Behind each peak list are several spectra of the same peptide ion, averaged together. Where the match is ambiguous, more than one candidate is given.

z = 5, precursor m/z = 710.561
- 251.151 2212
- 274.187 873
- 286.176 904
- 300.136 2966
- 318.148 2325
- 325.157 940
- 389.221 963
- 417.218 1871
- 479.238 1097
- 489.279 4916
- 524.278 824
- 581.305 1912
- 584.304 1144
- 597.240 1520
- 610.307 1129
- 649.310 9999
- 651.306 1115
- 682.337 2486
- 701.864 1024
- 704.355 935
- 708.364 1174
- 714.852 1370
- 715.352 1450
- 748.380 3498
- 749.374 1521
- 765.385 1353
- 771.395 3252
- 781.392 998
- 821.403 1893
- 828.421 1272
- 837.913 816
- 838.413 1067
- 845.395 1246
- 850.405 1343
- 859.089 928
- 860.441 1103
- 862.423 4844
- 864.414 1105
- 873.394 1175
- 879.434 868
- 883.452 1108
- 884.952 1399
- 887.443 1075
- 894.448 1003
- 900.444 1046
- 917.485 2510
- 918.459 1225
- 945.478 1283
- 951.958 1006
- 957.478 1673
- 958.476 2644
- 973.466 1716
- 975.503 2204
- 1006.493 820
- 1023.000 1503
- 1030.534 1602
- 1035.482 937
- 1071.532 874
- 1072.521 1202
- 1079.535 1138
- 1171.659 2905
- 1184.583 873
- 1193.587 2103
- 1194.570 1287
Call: MSVVVAENTEHHQLVC(+57.02)KGALQEILNVC(+57.02)SQVR
Est. probability: 90%
Modified residues: carbamidomethylation on C16 and carbamidomethylation on C27
Theoretical neutral mass: 3547.7698 Da
Species: Escherichia coli
Order taken from the database: M1-V3, V5-V15, C16-I23, S28-Q29, V30-R31
Peak labels: {"274.187": "y2", "489.279": "y4", "649.310": "y5", "325.157": "y5++", "748.380": "y6", "862.423": "y7", "975.503": "y8", "318.148": "b3", "417.218": "b4", "837.913": "b15++", "845.395": "y7-NH3", "957.478": "y8-H2O", "958.476": "y8-NH3", "300.136": "b3-H2O", "973.466": "b17-NH3++", "389.221": "a4", "286.176": "internal SVV", "749.374": "y6 isotope", "838.413": "b15++ isotope"}

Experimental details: The analysed material came from Escherichia coli. Fragmentation type: HCD.